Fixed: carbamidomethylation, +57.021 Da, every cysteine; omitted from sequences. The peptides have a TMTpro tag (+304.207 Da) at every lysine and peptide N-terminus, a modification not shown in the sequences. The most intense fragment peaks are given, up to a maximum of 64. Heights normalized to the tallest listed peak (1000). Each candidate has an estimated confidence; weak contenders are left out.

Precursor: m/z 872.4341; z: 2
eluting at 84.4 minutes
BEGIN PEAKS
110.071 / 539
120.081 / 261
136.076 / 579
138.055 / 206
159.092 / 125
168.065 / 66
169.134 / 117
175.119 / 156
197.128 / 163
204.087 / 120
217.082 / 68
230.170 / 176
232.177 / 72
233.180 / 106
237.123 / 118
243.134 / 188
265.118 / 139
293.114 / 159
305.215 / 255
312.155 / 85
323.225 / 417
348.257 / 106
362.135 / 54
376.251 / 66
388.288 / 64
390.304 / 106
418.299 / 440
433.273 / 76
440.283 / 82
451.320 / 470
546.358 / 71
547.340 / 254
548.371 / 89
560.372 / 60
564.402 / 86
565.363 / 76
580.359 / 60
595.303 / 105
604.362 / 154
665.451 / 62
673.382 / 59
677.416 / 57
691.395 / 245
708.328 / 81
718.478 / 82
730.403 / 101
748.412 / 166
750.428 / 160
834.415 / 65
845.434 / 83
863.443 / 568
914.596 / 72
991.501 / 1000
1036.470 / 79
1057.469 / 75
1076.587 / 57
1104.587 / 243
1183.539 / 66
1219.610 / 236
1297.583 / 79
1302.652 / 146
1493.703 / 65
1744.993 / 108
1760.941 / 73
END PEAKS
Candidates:
- IEGSGDQIDTYEL, probability 0.99
Molecular formula: C69[13C]7H119N15[15N]2O29 | Calculated mass: 1742.8535 Da | Share of listed intensity explained: 51% | Protein match: Dynamin-1 (Dnm1, P21575) | Protein positions: 344-356 | Protein's organism: Rattus norvegicus | Neutral mass: 1742.854 Da
Fragment assignments: 136.076 = imm. Y | 217.082 = internal DT | 237.123 = internal TY-CO | 243.134 = y2-H2O | 265.118 = internal TY | 293.114 = internal YE | 305.215 = whole tag | 390.304 = a1 | 418.299 = b1 | 547.340 = b2 | 604.362 = b3 | 673.382 = b4-H2O | 691.395 = b4 | 730.403 = b5-H2O | 748.412 = b5 | 845.434 = b6-H2O | 863.443 = b6 | 991.501 = b7 | 1076.587 = a8 | 1104.587 = b8 | 1219.610 = b9 | 1302.652 = b10-H2O

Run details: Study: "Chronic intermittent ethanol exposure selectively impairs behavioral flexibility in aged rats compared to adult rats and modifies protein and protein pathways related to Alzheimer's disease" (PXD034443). The sample was prepared from Rattus norvegicus. Sample conditions: material: hippocampus; time: aged (70 weeks old at start); tmt mix: ethanol gavage and water gavage rats; fraction: 6. Enzyme used for proteolysis: trypsin. These spectra were measured on Q Exactive HF.